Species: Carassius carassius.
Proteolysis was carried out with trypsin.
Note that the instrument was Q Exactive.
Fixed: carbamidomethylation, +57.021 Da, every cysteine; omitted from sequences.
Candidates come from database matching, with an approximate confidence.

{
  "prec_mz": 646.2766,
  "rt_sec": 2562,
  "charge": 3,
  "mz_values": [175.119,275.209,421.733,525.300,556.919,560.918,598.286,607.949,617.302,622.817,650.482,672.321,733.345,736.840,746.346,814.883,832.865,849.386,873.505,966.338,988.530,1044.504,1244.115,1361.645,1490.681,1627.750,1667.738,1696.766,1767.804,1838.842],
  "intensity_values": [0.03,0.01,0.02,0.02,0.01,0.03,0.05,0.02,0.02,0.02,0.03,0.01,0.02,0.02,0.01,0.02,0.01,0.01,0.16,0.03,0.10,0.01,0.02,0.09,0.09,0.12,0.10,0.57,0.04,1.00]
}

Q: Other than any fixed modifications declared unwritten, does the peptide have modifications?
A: Yes, namely phosphorylation on S3.

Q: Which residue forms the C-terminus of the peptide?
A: Arginine (R)

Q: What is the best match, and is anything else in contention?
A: {"AAS[Phospho]HEEEDDGWTVVRR": "99%"}

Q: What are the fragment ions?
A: 175.12 is y1 +R | 873.51 is y7 | 988.53 is y8 +D | 1361.65 is y11 +EED | 1490.68 is y12 +E | 1627.75 is y13 +H | 672.32 is y11-H2O++ | 736.84 is y12-H2O++ | 1696.77 is y14-H3PO4 | 1767.80 is y15-H3PO4 | 966.34 is b9-H3PO4 | 832.87 is b15-H3PO4++

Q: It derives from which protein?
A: Pre-rRNA-processing protein TSR2 homolog (LOC113107164, A0A6P6PVU6, Carassius auratus), residues 174 to 189 (other genes whose proteins hold it: 1).

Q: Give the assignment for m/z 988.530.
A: Peak m/z 988.530 -> y8: the last 8 residues (DGWTVVRR), charge 1+.

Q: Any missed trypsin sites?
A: Cleavage did not occur after R15; the total is 1.

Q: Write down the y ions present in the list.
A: y1, y7, y8, y11, y12 and y13.